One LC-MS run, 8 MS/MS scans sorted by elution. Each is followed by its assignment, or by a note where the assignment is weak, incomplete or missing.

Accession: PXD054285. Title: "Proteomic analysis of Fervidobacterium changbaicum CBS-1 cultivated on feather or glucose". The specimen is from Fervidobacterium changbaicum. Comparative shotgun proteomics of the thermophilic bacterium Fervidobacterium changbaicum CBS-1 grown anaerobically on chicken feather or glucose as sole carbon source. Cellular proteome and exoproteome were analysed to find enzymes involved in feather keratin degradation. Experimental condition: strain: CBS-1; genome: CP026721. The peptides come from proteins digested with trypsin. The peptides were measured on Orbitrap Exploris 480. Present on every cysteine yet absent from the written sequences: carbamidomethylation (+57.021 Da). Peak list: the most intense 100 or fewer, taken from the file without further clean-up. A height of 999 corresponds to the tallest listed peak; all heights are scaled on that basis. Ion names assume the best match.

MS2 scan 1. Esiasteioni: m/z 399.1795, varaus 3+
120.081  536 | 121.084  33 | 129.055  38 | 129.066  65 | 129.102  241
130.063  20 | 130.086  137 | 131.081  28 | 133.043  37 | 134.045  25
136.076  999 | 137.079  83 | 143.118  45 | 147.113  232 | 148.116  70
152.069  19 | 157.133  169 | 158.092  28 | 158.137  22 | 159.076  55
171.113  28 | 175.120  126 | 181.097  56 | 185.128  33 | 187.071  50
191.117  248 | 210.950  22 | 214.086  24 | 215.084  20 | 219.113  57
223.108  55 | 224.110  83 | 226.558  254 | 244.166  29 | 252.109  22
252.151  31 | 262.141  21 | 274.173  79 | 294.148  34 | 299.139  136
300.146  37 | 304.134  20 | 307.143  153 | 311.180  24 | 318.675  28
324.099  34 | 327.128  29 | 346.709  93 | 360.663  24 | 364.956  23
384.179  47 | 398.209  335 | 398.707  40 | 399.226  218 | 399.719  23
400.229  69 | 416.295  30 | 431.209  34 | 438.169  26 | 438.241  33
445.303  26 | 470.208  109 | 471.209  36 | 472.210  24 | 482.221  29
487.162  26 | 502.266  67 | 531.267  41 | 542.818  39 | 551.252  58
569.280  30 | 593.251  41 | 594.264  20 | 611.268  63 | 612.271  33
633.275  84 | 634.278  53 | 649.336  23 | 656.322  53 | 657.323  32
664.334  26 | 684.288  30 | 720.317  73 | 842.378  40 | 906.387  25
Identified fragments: 147.113 (y1+), 294.148 (y2+), 431.209 (y3+), 720.317 (y6+), 360.663 (y6++), 906.387 (y8+), 219.113 (b2+), 129.102 (y1-H2O+), 130.086 (y1-NH3+), 656.322 (y6-CH4SO+), 842.378 (y8-CH4SO+), 191.117 (a2+), 120.081 (F immonium), 121.084 (F immonium iso1), 148.116 (y1+ iso1), 657.323 (y6-CH4SO+ iso1)
Ranking:
- AFAGESMAHM(+15.99)K, probability 85%
- something unlisted, probability 15%
Mods: oxidation on M10 | Chemical formula: C50H78N14O16S2 | Monoisotopic mass: 1194.5162 Da | Bonds covered: 6 of 10 | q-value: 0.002 | Cleavage: one end was not made by the enzyme | Order not shown by the fragments: A1-F2, G4-E5, S6-A8

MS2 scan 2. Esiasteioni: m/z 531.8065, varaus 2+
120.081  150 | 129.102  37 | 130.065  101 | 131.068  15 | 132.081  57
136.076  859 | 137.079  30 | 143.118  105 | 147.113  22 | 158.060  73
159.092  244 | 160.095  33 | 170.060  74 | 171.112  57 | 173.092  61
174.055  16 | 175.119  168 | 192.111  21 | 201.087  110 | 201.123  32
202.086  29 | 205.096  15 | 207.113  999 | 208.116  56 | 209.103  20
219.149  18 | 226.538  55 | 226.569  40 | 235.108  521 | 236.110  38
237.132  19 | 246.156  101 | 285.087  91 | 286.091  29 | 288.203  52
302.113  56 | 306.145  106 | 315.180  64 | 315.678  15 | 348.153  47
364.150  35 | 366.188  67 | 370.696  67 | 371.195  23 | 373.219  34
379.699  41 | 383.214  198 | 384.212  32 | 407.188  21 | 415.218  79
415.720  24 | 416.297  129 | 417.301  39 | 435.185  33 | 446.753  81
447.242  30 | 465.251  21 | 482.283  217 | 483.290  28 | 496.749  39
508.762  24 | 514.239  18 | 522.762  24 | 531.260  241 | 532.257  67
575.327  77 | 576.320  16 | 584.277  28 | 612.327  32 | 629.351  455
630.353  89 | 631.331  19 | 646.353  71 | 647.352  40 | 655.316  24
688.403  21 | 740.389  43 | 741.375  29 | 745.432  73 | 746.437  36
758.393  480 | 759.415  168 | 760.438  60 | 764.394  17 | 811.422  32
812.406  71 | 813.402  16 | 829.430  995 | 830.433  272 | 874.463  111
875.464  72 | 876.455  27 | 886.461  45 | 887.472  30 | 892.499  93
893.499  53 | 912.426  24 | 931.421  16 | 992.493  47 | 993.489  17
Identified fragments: 147.113 (y1+), 575.327 (y5+), 688.403 (y6+), 745.432 (y7+), 373.219 (y7++), 892.499 (y8+), 446.753 (y8++), 171.112 (b2+), 129.102 (y1-H2O+), 143.118 (a2+), 120.081 (F immonium), 746.437 (y7+ iso1), 893.499 (y8+ iso1)
Ranking:
- AVFGLGNTRK, probability 45%
- something unlisted, probability 55%

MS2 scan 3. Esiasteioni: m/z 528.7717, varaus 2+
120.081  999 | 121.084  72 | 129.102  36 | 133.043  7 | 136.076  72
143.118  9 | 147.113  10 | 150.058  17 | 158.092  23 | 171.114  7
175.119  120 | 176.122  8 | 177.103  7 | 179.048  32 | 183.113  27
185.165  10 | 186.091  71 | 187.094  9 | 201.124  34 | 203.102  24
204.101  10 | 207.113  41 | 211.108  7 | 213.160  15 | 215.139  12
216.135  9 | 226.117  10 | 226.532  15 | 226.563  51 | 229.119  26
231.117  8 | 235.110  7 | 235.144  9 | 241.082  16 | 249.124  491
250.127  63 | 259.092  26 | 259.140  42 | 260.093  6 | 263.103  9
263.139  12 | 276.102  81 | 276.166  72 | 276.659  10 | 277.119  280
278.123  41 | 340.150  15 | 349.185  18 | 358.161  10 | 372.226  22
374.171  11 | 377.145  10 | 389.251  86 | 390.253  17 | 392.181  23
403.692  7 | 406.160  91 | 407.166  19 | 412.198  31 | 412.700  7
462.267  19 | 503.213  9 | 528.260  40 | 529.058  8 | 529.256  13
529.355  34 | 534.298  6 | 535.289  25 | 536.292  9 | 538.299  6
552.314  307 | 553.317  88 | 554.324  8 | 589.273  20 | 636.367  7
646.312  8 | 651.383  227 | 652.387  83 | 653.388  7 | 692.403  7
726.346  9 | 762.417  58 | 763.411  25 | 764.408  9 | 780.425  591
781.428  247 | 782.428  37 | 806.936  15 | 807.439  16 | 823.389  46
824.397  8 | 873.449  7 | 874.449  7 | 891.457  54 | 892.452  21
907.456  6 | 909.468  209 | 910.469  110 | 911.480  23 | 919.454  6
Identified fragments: 175.119 (y1+), 276.166 (y2+), 389.251 (y3+), 552.314 (y4+), 276.659 (y4++), 651.383 (y5+), 780.425 (y6+), 909.468 (y7+), 277.119 (b2+), 406.160 (b3+), 158.092 (y1-NH3+), 259.140 (y2-NH3+), 372.226 (y3-NH3+), 534.298 (y4-H2O+), 535.289 (y4-NH3+), 762.417 (y6-H2O+), 891.457 (y7-H2O+), 249.124 (a2+), 201.124 (internal-EV-CO), 211.108 (internal-EV-H2O), 215.139 (internal-LT), 229.119 (internal-EV), 235.144 (internal-VY-CO), 241.082 (internal-EE-H2O), 259.092 (internal-EE), 263.139 (internal-VY), 340.150 (internal-EEV-H2O), 358.161 (internal-EEV), 374.171 (internal-EVY-H2O), 392.181 (internal-EVY), 120.081 (F immonium), 136.076 (Y immonium), 121.084 (F immonium iso1), 176.122 (y1+ iso1), 250.127 (a2+ iso1), 260.093 (internal-EE iso1), 278.123 (b2+ iso1), 390.253 (y3+ iso1), 407.166 (b3+ iso1), 536.292 (y4-NH3+ iso1), 553.317 (y4+ iso1), 554.324 (y4+ iso2), 652.387 (y5+ iso1), 653.388 (y5+ iso2), 781.428 (y6+ iso1), 782.428 (y6+ iso2), 892.452 (y7-H2O+ iso1), 910.469 (y7+ iso1), 911.480 (y7+ iso2)
Ranking:
- FEEVYLTR, probability 99%
Mods: none | Chemical formula: C49H73N11O15 | Monoisotopic mass: 1055.5288 Da | Bonds covered: 7 of 7 | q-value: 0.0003 | Cleavage: one end was not made by the enzyme | Order not shown by the fragments: none

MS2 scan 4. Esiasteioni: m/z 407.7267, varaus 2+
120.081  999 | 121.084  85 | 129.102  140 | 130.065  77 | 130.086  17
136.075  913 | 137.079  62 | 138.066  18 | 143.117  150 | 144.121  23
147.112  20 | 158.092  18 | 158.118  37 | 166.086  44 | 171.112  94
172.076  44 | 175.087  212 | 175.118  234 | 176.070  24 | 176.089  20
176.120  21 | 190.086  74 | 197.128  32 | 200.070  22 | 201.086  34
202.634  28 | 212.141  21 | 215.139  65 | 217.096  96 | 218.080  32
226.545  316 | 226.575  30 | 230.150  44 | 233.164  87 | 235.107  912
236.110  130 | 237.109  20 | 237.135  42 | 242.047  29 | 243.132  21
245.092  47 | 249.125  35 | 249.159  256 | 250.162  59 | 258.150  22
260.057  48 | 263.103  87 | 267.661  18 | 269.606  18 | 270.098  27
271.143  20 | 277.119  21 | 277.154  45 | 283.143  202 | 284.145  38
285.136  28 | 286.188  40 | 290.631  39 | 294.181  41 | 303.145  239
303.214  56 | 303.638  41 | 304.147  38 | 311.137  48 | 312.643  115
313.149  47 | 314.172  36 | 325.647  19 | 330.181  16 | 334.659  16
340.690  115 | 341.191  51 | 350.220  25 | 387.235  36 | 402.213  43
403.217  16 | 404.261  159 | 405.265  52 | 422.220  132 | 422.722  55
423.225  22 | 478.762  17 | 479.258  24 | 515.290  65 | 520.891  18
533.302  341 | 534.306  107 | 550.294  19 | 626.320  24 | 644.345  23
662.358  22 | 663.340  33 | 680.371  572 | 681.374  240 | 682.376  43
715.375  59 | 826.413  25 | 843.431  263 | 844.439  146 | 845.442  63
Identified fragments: 166.086 (y1+), 303.145 (y2+), 402.213 (y3+), 515.290 (y4+), 258.150 (y4++), 644.345 (y5+), 715.375 (y6+), 171.112 (b2+), 285.136 (y2-H2O+), 626.320 (y5-H2O+), 143.117 (a2+), 314.172 (internal-AEI), 350.220 (internal-IVH), 479.258 (internal-EIVH), 120.081 (F immonium), 121.084 (F immonium iso1), 144.121 (a2+ iso1), 304.147 (y2+ iso1), 403.217 (y3+ iso1)
Ranking:
- VAEIVHF, probability 90%
Mods: none | Chemical formula: C39H59N9O10 | Monoisotopic mass: 813.4385 Da | Bonds covered: 6 of 6 | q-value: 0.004 | Cleavage: one end was not made by the enzyme | Order not shown by the fragments: none

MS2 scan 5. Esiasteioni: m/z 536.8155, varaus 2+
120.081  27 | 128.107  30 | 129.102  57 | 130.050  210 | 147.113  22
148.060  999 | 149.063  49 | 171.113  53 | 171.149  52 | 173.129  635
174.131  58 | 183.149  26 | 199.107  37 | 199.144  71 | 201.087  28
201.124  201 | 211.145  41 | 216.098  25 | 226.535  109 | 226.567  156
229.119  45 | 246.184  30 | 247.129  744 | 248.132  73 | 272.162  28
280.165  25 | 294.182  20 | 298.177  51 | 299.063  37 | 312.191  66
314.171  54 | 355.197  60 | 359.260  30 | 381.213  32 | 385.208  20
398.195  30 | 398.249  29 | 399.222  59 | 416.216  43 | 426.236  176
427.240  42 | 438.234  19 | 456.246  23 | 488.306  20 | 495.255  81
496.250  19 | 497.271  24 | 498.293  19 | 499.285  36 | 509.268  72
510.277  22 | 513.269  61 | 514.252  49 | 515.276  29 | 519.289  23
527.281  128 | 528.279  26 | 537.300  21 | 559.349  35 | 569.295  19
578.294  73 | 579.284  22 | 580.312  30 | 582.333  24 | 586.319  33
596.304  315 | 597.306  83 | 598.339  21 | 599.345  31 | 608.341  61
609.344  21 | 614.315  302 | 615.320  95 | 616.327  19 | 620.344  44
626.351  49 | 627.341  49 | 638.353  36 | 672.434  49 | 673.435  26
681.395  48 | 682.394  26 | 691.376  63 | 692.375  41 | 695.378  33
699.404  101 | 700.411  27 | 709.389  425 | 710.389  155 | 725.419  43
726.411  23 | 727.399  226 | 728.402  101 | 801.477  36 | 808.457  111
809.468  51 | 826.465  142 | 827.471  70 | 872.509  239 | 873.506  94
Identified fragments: 147.113 (y1+), 246.184 (y2+), 359.260 (y3+), 488.306 (y4+), 559.349 (y5+), 672.434 (y6+), 801.477 (y7+), 872.509 (y8+), 201.124 (b2+), 272.162 (b3+), 129.102 (y1-H2O+), 173.129 (a2+), 174.131 (a2+ iso1), 673.435 (y6+ iso1), 873.506 (y8+ iso1)
Ranking:
- TVAELAELVK, probability 95%
Mods: none | Chemical formula: C48H85N11O16 | Monoisotopic mass: 1071.6176 Da | Bonds covered: 8 of 9 | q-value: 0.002 | Cleavage: one end was not made by the enzyme | Order not shown by the fragments: T1-V2

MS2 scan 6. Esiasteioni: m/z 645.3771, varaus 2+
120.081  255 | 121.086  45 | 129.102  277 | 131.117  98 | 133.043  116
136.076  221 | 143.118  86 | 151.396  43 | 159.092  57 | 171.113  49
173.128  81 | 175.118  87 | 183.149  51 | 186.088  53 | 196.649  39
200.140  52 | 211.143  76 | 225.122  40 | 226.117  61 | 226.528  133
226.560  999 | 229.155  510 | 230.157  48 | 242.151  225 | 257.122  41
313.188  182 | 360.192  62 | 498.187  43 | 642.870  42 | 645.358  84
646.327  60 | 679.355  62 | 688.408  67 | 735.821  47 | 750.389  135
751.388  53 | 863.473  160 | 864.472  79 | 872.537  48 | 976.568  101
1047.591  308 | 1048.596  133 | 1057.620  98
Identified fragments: 175.118 (y1+), 679.355 (y6+), 750.389 (y7+), 863.473 (y8+), 976.568 (y9+), 1047.591 (y10+), 242.151 (b2+), 313.188 (b3+), 1057.620 (b10+), 225.122 (b2-NH3+), 136.076 (Y immonium), 751.388 (y7+ iso1), 864.472 (y8+ iso1), 1048.596 (y10+ iso1)
Ranking:
- IQAILALNYGGR selected as M+1, probability 99%
Mods: none | Chemical formula: C58H97N17O16 | Monoisotopic mass: 1287.7299 Da | Bonds covered: 7 of 11 | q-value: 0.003 | Order not shown by the fragments: I1-Q2, L7-G10

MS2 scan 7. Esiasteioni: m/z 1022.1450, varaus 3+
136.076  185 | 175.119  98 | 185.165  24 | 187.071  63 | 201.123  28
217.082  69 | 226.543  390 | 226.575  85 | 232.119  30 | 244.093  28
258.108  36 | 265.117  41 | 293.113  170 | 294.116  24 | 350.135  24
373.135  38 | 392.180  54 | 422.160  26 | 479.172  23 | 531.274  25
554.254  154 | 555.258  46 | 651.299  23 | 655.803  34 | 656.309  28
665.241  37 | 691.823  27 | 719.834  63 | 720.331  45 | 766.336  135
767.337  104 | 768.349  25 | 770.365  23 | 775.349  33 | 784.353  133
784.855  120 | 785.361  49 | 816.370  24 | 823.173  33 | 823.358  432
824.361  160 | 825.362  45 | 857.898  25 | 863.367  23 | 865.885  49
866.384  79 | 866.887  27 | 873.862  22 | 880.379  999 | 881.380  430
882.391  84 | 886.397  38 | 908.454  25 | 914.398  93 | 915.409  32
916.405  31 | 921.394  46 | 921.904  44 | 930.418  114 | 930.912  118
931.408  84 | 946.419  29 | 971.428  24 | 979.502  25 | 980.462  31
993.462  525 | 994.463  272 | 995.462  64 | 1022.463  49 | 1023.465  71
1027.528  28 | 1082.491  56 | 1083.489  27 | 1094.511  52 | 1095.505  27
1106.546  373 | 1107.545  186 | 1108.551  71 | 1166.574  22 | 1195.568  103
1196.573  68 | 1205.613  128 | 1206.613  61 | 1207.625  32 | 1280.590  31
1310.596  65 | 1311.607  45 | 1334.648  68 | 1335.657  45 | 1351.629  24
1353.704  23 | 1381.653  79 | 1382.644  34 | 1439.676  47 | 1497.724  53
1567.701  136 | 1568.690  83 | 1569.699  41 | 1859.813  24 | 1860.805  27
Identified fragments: 175.119 (y1+), 554.254 (y4+), 766.336 (y6+), 823.358 (y7+), 880.379 (y8+), 993.462 (y9+), 1106.546 (y10+), 1205.613 (y11+), 1334.648 (y12+), 1497.724 (y13+), 217.082 (b2+), 914.398 (b9+), 1082.491 (b11+), 1195.568 (b12+), 1310.596 (b13+), 655.803 (b13++), 719.834 (b15++), 1567.701 (b16+), 784.353 (b16++), 865.885 (b17++), 1859.813 (b18+), 775.349 (b16-H2O++), 921.394 (b18-H2O++), 971.428 (b19-NH3++), 187.071 (internal-DA), 244.093 (internal-AN(+0.98)G), 258.108 (internal-AGE), 265.117 (internal-EY-CO), 293.113 (internal-EY), 350.135 (internal-GEY), 373.135 (internal-DAGE), 392.180 (internal-YEV), 136.076 (Y immonium), 294.116 (internal-EY iso1), 555.258 (y4+ iso1), 656.309 (b13++ iso1), 720.331 (b15++ iso1), 767.337 (y6+ iso1), 784.855 (b16++ iso1), 785.361 (b16++ iso2), 824.361 (y7+ iso1), 825.362 (y7+ iso2), 866.384 (b17++ iso1), 866.887 (b17++ iso2), 881.380 (y8+ iso1), 882.391 (y8+ iso2), 915.409 (b9+ iso1), 916.405 (b9+ iso2), 921.904 (b18-H2O++ iso1), 994.463 (y9+ iso1), 995.462 (y9+ iso2), 1083.489 (b11+ iso1), 1107.545 (y10+ iso1), 1108.551 (y10+ iso2), 1196.573 (b12+ iso1), 1206.613 (y11+ iso1), 1207.625 (y11+ iso2), 1311.607 (b13+ iso1), 1335.657 (y12+ iso1), 1860.805 (b18+ iso1)
Ranking:
- TDAN(+0.98)GVAHFPAIDAGEYEVIIGGPDSYER, probability 90%
Mods: deamidation on N4 | Chemical formula: C135H198N34O48 | Monoisotopic mass: 3063.4098 Da | Bonds covered: 16 of 28 | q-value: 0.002 | Order not shown by the fragments: T1-D2, A3-F9, P10-A11, A14-G15, P24-D25, S26-E28

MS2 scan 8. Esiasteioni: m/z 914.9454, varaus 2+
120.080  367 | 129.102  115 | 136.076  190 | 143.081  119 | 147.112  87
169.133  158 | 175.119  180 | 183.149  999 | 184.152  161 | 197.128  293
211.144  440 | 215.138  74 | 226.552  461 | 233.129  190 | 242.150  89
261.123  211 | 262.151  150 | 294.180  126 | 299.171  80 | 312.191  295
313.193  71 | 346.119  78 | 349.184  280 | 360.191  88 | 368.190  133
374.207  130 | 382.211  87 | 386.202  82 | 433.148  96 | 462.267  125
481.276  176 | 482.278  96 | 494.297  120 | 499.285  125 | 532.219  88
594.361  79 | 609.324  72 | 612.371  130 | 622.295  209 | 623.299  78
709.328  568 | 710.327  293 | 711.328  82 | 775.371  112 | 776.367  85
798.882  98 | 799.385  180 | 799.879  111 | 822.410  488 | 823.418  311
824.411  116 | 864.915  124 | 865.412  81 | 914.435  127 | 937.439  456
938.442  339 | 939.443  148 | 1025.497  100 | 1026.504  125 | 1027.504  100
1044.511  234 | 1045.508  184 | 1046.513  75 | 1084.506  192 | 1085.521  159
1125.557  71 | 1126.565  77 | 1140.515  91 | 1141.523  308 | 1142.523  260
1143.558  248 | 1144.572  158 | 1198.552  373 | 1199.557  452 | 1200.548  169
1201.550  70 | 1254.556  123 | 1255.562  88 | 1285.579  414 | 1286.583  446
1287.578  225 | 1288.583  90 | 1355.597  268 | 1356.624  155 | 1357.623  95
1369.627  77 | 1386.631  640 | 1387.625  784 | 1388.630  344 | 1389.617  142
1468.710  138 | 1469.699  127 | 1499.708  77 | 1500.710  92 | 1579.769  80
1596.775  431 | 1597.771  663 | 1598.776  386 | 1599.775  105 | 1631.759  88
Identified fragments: 147.112 (y1+), 494.297 (y4+), 609.324 (y5+), 1025.497 (y8+), 1140.515 (y9+), 1254.556 (y10+), 1355.597 (y11+), 1468.710 (y12+), 1631.759 (y13+), 864.915 (y14++), 197.128 (b2+), 360.191 (b3+), 129.102 (y1-H2O+), 169.133 (a2+), 120.080 (F immonium), 136.076 (Y immonium), 865.412 (y14++ iso1), 1026.504 (y8+ iso1), 1027.504 (y8+ iso2), 1141.523 (y9+ iso1), 1142.523 (y9+ iso2), 1255.562 (y10+ iso1)
Ranking:
- VPYLTNDETWDSFLK selected as M+1, probability 99%
Mods: none | Chemical formula: C85H122N18O27 | Monoisotopic mass: 1826.8727 Da | Bonds covered: 10 of 14 | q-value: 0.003 | Order not shown by the fragments: E8-W10, S12-L14